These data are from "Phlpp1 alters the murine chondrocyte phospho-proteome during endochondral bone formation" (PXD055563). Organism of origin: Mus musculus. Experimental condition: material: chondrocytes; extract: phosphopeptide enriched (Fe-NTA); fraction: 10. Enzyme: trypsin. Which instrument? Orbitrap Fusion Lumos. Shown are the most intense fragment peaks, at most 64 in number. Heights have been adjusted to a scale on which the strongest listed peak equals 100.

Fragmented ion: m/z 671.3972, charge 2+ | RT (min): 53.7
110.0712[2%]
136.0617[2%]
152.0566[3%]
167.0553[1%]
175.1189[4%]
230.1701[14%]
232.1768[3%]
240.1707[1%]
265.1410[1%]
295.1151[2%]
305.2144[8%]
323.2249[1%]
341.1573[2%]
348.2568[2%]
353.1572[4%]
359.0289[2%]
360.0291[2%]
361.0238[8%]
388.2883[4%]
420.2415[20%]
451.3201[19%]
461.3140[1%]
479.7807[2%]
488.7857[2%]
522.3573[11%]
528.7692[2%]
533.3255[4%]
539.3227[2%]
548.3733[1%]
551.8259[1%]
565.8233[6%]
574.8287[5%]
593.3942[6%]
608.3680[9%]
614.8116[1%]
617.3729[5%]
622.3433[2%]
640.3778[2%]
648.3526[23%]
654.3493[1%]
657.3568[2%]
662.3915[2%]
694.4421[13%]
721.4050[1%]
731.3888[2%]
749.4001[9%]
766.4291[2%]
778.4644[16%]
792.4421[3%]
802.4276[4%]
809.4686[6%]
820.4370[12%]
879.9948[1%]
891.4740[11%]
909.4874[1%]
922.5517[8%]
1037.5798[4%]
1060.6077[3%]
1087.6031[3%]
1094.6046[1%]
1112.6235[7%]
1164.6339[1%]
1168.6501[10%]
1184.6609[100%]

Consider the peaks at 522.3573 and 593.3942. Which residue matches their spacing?
Measured gap 71.0369 versus residue mass 71.0371: a match to alanine (A).

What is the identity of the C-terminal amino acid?
The residue is lysine (K).

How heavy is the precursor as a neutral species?
1340.780 Da, the result of (m/z minus 1.00728) times 2.

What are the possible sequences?
[TMTpro]-DIDTAAK[TMTpro], very strong, 99%

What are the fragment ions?
451.32 is y1, 522.36 is y2, 593.39 is y3, 694.44 is y4, 809.47 is y5, 922.55 is y6, 420.24 is b1, 533.33 is b2, 648.35 is b3, 749.40 is b4, 820.44 is b5, 891.47 is b6, 792.44 is y5-NH3, 731.39 is b4-H2O, 802.43 is b5-H2O, 721.41 is a4, 662.39 is parent-H2O²⁺, 305.21 is whole tag

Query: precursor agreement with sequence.
The error is +0.1 ppm relative to the theoretical m/z of 671.3971.

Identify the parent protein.
ATP synthase F(0) complex subunit C1, mitochondrial (Atp5mc1, Q9CR84), residues 62 to 68; it is shared, with other genes numbering 2.

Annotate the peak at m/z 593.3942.
The signal at m/z 593.3942 is annotated y3: the last 3 residues (AAK), charge 1+.

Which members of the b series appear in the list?
b1, b2, b3, b4, b5 and b6.